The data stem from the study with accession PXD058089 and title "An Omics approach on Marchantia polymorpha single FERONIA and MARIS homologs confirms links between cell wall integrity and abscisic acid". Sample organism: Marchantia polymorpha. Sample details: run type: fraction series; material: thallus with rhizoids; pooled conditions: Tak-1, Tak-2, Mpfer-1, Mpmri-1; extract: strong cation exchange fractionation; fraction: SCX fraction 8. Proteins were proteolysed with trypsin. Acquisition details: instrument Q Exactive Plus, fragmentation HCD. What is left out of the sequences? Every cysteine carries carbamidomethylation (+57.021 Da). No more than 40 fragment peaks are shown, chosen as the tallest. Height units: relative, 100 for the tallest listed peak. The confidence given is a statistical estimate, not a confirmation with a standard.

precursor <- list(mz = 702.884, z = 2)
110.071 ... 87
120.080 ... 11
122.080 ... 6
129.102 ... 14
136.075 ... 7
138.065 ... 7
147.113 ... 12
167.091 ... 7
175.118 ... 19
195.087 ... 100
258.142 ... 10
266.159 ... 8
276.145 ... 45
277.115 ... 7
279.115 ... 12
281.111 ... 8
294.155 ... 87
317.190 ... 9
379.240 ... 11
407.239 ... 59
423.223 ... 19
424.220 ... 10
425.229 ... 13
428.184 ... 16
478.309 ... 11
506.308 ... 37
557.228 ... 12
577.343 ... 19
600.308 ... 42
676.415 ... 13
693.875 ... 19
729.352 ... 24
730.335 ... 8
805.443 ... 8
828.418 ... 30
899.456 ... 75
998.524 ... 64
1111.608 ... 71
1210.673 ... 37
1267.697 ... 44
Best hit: HGVIVAVEGPEAAR (almost certain)
Mods: none
Theoretical neutral mass: 1403.7521 Da
Explained intensity: 82%
Backbone bonds with an ion: 10 of 13
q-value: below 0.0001
Measured neutral mass: 1403.753 Da
Residues the ladder does not order: G9-E11
Interpreted peaks:
110.071 ... 87 "Imm-H"
120.080 ... 11 "unassigned"
122.080 ... 6 "unassigned"
129.102 ... 14 "unassigned"
136.075 ... 7 "unassigned"
138.065 ... 7 "unassigned"
147.113 ... 12 "unassigned"
167.091 ... 7 "a2"
175.118 ... 19 "y1"
195.087 ... 100 "b2"
258.142 ... 10 "unassigned"
266.159 ... 8 "a3"
276.145 ... 45 "b3-H2O"
277.115 ... 7 "unassigned"
279.115 ... 12 "unassigned"
281.111 ... 8 "unassigned"
294.155 ... 87 "b3"
317.190 ... 9 "y3"
379.240 ... 11 "unassigned"
407.239 ... 59 "b4"
423.223 ... 19 "unassigned"
424.220 ... 10 "unassigned"
425.229 ... 13 "unassigned"
428.184 ... 16 "unassigned"
478.309 ... 11 "a5"
506.308 ... 37 "b5"
557.228 ... 12 "unassigned"
577.343 ... 19 "b6"
600.308 ... 42 "y6"
676.415 ... 13 "b7"
693.875 ... 19 "precursor-H2O^2"
729.352 ... 24 "y7"
730.335 ... 8 "unassigned"
805.443 ... 8 "unassigned"
828.418 ... 30 "y8"
899.456 ... 75 "y9"
998.524 ... 64 "y10"
1111.608 ... 71 "y11"
1210.673 ... 37 "y12"
1267.697 ... 44 "y13"